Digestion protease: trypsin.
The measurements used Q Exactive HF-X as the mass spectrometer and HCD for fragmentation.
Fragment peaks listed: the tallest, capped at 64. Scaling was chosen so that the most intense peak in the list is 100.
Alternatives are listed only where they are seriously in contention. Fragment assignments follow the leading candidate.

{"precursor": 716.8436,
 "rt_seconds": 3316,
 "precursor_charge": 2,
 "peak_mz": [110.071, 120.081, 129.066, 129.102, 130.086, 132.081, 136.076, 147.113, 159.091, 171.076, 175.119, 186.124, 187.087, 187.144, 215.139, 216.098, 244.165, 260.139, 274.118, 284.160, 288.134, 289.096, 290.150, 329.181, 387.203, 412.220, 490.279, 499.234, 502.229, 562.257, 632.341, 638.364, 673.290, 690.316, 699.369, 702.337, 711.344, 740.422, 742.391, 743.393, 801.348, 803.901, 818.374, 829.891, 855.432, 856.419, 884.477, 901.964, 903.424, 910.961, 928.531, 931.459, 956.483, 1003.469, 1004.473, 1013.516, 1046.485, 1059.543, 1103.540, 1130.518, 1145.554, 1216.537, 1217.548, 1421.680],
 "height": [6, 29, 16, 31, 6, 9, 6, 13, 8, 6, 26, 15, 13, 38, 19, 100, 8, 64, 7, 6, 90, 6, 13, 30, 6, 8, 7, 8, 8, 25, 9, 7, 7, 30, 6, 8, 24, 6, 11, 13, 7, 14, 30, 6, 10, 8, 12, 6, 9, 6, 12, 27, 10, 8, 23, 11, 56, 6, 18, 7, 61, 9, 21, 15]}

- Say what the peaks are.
  y1	175.12
y5	562.26
y6	690.32
y7	818.37
y8	931.46
y9	1046.49
y10	1145.55
b2	288.13
b3	387.20
b4	502.23
y6-NH3	673.29
y7-NH3	801.35
a2	260.14
imm. W	159.09

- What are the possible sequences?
  TWVDLQQGSQDR
Reliability: secure
Alternative assignments: none
Probable co-eluting peptide: SQLTIGKPSSGHTSGYYLPR [z=3] - b2 216.10, b3 329.18, y7 855.43, y8 956.48, y13 1421.68